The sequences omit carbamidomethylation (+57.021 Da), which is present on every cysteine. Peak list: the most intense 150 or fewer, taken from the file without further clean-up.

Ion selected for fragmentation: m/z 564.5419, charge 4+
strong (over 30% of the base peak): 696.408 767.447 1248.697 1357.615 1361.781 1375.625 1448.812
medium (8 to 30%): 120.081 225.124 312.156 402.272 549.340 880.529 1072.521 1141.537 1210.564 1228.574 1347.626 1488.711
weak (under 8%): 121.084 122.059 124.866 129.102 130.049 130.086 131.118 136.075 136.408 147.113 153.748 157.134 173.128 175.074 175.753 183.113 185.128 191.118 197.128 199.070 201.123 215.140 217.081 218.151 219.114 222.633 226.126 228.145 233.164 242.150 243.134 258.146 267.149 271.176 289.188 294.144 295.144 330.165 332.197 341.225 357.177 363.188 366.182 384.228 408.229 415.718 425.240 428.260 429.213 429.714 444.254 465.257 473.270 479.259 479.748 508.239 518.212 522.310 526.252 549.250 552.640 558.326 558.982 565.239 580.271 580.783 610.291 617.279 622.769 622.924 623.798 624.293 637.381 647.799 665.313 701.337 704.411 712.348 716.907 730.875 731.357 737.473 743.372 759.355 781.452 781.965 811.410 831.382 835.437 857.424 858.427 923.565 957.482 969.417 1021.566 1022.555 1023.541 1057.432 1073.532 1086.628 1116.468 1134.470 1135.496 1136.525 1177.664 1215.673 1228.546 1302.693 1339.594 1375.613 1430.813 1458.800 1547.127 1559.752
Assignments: 147.113 is y(1)+, 218.151 is y(2)+, 289.188 is y(3)+, 402.272 is y(4)+, 549.340 is y(5)+, 696.408 is y(6)+, 767.447 is y(7)+, 384.228 is y(7)++, 880.529 is y(8)+, 242.150 is b(2)+, 357.177 is b(3)+, 759.355 is b(7)+, 858.427 is b(8)+, 429.714 is b(8)++, 1072.521 is b(10)+, 623.798 is b(12)++, 1375.625 is b(13)+, 1488.711 is b(14)+, 1559.752 is b(15)+, 129.102 is y(1)-H2O+, 130.086 is y(1)-NH3+, 201.123 is y(2)-NH3+, 271.176 is y(3)-H2O+, 225.124 is b(2)-NH3+, 1141.537 is b(11)-H2O+, 1228.574 is b(12)-H2O+, 1357.615 is b(13)-H2O+, 731.357 is a(7)+, 1347.626 is a(13)+, 157.134 is internal-LA-CO, 185.128 is internal-LA, 191.118 is internal-AF-CO, 199.070 is internal-SE-H2O, 215.140 is internal-EL-CO, 217.081 is internal-SE, 219.114 is internal-AF, 243.134 is internal-EL, 267.149 is internal-FF-CO, 295.144 is internal-FF, 312.156 is internal-SEL-H2O, 330.165 is internal-SEL, 332.197 is internal-LAF, 366.182 is internal-AFF, 408.229 is internal-FFL, 120.081 is immonium F, 121.084 is immonium F iso1, 226.126 is b(2)-NH3+ iso1, 1073.532 is b(10)+ iso1
Candidate: LQDGAHHVVDSSELAFFLAAK
Chance of being right: 99%
Mods: none; Theoretical neutral mass: 2254.1382 Da; Cleavages seen: 14 of 20; Stretches of unproven order: L1-Q2, G4-H7, V9-D10

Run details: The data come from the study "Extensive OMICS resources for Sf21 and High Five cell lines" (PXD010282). The study's record names Spodoptera frugiperda and Trichoplusia ni. Sample conditions: strain: High Five; material: cells; extract: tryptic peptides, high pH reversed-phase prefractionated; method: MaxQuant Andromeda peak list, HCD FTMS. Proteins were proteolysed with trypsin. Fragment m/z values are singly charged equivalents where a charge could be assigned, and as recorded otherwise.